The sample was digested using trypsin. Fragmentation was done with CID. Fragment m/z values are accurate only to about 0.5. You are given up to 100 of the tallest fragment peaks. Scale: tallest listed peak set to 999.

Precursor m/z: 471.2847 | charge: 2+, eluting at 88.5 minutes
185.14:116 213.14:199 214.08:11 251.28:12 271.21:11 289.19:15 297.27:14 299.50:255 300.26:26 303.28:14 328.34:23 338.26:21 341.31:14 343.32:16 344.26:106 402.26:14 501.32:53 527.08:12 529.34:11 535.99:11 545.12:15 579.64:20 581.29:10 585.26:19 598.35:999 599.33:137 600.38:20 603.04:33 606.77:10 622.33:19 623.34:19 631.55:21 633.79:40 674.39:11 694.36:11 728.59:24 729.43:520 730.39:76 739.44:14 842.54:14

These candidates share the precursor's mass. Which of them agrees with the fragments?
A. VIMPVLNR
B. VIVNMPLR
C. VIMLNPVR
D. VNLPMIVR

VIMPVLNR, candidate A.

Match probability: 99%
Assignments:
598.35 → y5
729.43 → y6
299.50 → y5²⁺
213.14 → b2
599.33 → y5 isotope
185.14 → a2
344.26 → b3
730.39 → y6 isotope
501.32 → y4